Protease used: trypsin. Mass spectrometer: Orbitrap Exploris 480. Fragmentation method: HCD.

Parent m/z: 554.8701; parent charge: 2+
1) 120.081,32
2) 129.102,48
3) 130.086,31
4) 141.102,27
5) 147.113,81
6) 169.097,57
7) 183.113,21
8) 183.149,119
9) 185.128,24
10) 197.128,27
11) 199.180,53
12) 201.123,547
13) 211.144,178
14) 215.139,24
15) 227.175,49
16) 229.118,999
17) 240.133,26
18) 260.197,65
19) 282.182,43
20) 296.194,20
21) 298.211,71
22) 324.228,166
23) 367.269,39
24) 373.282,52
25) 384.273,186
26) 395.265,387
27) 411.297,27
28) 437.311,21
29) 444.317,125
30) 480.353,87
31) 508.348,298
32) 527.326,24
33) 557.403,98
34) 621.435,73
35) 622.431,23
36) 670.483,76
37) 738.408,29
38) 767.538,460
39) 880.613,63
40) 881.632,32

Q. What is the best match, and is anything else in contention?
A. VEIPLIAIIK 99%

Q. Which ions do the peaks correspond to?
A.
129.102,y1-H2O
130.086,y1-NH3
147.113,y1
183.149,IP-CO internal
185.128,IA internal
199.180,LI-CO internal
201.123,a2
211.144,IP internal
227.175,LI internal
229.118,b2
260.197,y2
298.211,LIA internal
324.228,IPL internal
373.282,y3
384.273,y7^2
395.265,PLIA internal
411.297,LIAI internal
437.311,IPLI internal
444.317,y4
508.348,PLIAI internal
557.403,y5
621.435,PLIAII internal
670.483,y6
767.538,y7
880.613,y8

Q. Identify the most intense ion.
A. Peak m/z 229.118 -> b2: the first 2 residues (VE), charge 1+.

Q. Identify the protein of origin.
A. Dienelactone hydrolase (Carboxymethylenebutenolidase) (Rmet_3321, Q1LI33), residues 339 to 348.

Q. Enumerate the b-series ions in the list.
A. b2.